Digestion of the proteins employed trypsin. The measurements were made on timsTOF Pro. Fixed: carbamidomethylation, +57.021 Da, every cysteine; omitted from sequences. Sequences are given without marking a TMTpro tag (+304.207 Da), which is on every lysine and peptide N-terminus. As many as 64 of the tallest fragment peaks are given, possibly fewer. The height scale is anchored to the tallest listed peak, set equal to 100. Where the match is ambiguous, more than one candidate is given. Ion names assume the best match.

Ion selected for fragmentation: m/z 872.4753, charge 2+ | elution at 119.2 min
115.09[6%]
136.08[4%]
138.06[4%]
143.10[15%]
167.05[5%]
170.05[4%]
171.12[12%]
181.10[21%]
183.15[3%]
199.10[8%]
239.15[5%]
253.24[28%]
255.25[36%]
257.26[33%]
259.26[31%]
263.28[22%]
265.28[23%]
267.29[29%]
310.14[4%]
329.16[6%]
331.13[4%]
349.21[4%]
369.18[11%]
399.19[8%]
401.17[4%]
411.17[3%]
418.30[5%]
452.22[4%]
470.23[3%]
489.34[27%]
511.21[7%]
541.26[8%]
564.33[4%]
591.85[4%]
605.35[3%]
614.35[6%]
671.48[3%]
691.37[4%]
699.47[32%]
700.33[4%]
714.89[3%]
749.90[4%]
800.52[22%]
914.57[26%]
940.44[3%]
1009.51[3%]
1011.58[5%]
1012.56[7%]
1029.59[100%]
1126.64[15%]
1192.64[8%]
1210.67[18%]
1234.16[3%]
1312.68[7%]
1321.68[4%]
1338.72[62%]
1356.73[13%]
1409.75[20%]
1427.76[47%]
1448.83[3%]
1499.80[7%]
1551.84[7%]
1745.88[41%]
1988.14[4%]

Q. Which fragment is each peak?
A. b1+ +L (418.30); b2+ +A (489.34); b4+ +PI (699.47); b5+ +T (800.52); b6+ +N (914.57); b7+ +D (1029.59); b8+ +P (1126.64); b10+ +TE (1356.73); b11+ +A (1427.76); b7-H2O+ (1011.58); b7-NH3+ (1012.56); b9-NH3+ (1210.67); b10-H2O+ (1338.72); b11-H2O+ (1409.75); b13-H2O+ (1551.84); a4+ (671.48); internal-TND (331.13); internal-PTEA (399.19); internal-PITND (541.26)

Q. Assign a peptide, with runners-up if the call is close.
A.
1) LAPITNDPTEAAAVG 99%